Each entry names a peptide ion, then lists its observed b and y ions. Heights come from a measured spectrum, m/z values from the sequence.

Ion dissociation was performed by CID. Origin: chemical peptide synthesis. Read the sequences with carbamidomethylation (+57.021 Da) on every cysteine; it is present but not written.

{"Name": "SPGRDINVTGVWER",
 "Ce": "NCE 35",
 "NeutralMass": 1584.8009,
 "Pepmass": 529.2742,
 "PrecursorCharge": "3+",
 "mz": [175.119,245.624,295.158,304.162,313.666,323.669,370.688,374.193,398.215,420.222,423.727,470.746,480.749,490.241,499.257,513.242,548.791,589.309,626.326,641.831,646.331,672.855,701.365,706.352,740.369,747.378,749.892,839.437,846.447,940.485,960.490,997.506],
 "rel": [0.02,0.01,0.04,0.06,0.03,0.01,0.15,0.21,0.03,0.59,0.07,0.77,0.05,0.66,0.21,0.04,0.15,0.19,0.09,0.03,1.00,0.02,0.10,0.07,0.16,0.80,0.05,0.19,0.07,0.02,0.02,0.02],
 "annotation": ["y1","y3(2+)","y4(2+)","y2","b6(2+)","y5(2+)","b7(2+)","y6(2+)","b4","b8(2+)","y7(2+)","b9(2+)","y8(2+)","y3","b10(2+)","b5","b11(2+)","y4","b6","b12(2+)","y5","y11(2+)","y12(2+)","b13(2+)","b7","y6","y13(2+)","b8","y7","b9","y8","b10"]}

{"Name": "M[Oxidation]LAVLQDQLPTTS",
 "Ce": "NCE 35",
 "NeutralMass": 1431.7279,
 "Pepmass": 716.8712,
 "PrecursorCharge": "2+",
 "mz": [261.127,332.164,405.198,431.232,518.282,544.316,646.341,672.375,761.368,787.402,889.426,915.460,1002.510,1028.544,1101.579,1125.597,1172.616,1226.645],
 "rel": [0.04,0.06,0.54,0.10,0.13,0.10,0.13,0.29,0.27,0.06,0.12,0.14,0.18,1.00,0.08,0.01,0.01,0.07],
 "annotation": ["b2","b3","y4","b4","y5","b5","y6","b6","y7","b7","y8","b8","y9","b9","y10","b10","y11","b11"]}

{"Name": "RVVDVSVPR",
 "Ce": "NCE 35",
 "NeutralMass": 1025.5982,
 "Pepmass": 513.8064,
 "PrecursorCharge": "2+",
 "mz": [175.119,256.177,272.172,355.245,371.240,458.272,470.272,557.341,569.341,656.373,672.367,755.441,771.436,852.494,870.504],
 "rel": [0.03,0.02,0.06,0.03,0.02,0.03,0.91,1.00,0.02,0.04,0.04,0.21,0.06,0.03,0.11],
 "annotation": ["y1","b2","y2","b3","y3","y4","b4","y5","b5","b6","y6","b7","y7","b8","y8"]}

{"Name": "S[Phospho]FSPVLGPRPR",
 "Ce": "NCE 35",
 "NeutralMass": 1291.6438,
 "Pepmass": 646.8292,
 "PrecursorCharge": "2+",
 "mz": [446.280,489.796,563.330,582.347,598.227],
 "rel": [0.04,0.03,0.04,0.01,1.00],
 "annotation": ["y8(2+)","y9(2+)","y10(2+)","y5","b5"]}

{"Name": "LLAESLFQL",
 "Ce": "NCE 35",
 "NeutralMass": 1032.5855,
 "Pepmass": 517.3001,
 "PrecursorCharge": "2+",
 "mz": [227.175,260.160,298.213,407.229,427.255,607.345,627.371,736.388,774.440,807.425,902.498,920.509],
 "rel": [0.09,0.27,0.07,0.91,0.66,0.43,1.00,0.05,0.47,0.14,1.00,0.15],
 "annotation": ["b2","y2","b3","y3","b4","y5","b6","y6","b7","y7","b8","y8"]}

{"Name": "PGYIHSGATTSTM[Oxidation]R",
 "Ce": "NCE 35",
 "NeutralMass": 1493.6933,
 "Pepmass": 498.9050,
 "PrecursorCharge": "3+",
 "mz": [155.081,175.119,284.648,306.145,318.145,328.164,356.674,392.193,420.698,423.202,431.229,442.717,464.214,493.241,510.234,532.743,568.288,589.285,611.282,655.320,660.798,670.817,699.328,712.329,783.367,840.388,884.426,927.420],
 "rel": [0.04,0.02,0.19,0.05,0.09,0.18,0.14,0.32,0.05,0.16,0.09,0.16,0.11,1.00,0.30,0.07,0.19,0.04,0.37,0.04,0.04,0.21,0.47,0.30,0.14,0.09,0.04,0.11],
 "annotation": ["b2","y1","b5(2+)","y5(2+)","b3","b6(2+)","b7(2+)","b8(2+)","y8(2+)","y3","b4","b9(2+)","y9(2+)","b10(2+)","y4","y10(2+)","b5","y11(2+)","y5","b6","b13(2+)","y12(2+)","y13(2+)","y6","y7","y8","b9","y9"]}